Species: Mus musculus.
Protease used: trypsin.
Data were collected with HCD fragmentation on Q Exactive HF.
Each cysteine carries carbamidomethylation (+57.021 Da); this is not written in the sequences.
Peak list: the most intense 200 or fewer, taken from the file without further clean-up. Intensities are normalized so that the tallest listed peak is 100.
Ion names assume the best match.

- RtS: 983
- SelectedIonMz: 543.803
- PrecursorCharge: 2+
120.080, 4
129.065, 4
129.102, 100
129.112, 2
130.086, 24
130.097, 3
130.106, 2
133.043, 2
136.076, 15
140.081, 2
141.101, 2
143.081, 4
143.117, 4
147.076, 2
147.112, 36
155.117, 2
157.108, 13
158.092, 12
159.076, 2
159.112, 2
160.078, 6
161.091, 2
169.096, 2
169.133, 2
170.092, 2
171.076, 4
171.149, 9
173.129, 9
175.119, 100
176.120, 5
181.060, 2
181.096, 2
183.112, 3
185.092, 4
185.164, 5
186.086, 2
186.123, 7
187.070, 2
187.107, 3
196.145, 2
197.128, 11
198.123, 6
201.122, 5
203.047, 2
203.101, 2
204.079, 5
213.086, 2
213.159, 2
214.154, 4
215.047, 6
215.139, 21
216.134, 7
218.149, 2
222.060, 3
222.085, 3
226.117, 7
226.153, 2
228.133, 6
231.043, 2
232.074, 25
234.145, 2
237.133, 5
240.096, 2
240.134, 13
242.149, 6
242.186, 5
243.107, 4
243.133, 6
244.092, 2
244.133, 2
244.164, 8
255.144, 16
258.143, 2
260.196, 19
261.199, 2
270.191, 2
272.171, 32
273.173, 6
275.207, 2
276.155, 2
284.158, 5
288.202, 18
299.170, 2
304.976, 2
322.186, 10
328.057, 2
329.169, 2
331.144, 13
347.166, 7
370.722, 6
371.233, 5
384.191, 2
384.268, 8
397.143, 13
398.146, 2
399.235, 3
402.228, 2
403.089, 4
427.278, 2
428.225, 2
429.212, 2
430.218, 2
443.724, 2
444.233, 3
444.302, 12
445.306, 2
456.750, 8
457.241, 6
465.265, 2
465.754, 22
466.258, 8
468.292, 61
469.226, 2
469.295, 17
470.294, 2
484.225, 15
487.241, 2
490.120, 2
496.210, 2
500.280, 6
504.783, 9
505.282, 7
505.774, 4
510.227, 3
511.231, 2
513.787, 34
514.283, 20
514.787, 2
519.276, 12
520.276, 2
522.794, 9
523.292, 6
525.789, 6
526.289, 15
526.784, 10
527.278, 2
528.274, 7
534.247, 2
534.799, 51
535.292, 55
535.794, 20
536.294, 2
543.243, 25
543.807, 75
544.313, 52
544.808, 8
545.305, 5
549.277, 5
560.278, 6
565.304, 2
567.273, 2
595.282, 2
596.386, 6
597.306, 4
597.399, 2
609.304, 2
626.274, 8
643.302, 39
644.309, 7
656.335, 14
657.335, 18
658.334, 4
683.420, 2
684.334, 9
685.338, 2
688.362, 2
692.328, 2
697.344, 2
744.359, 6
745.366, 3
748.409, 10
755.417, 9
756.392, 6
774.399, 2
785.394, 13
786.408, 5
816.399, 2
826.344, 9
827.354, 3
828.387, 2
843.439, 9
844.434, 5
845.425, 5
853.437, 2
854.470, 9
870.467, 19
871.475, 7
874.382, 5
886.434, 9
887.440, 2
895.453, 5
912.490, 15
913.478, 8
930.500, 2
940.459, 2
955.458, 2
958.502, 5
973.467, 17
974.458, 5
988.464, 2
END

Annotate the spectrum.
- 175.119: y1 +R
- 444.302: y3 +LR
- 688.362: y5 +ED
- 930.500: y7 +LE
- 465.754: y7²⁺
- 270.191: b2 +RL
- 399.235: b3 +E
- 528.274: b4 +E
- 643.302: b5 +D
- 756.392: b6 +L
- 912.490: b7 +R
- 456.750: b7²⁺
- 157.108: y1-H2O
- 158.092: y1-NH3
- 427.278: y3-NH3
- 913.478: y7-NH3
- 457.241: y7-NH3²⁺
- 626.274: b5-NH3
- 895.453: b7-NH3
- 129.112: a1
- 371.233: a3
- 500.280: a4
- 534.799: parent-H2O²⁺
- 535.292: parent-NH3²⁺
- 543.807: parent²⁺
- 176.120: y1 M+1
- 445.306: y3 M+1
- 466.258: y7²⁺ M+1
- 535.794: parent-NH3²⁺ M+1
- 536.294: parent-NH3²⁺ M+2
- 544.313: parent²⁺ M+1
- 644.309: b5 M+1

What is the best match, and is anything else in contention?
RLEEDLRR
Match confidence: 98%
Likely co-fragmented peptide: ISTTSIHGDR, 2+, precursor 543.78. Ions: b2 201.122, y3 347.166, y4 484.225, y5 597.306, y7 785.394, y8 886.434, y9 973.467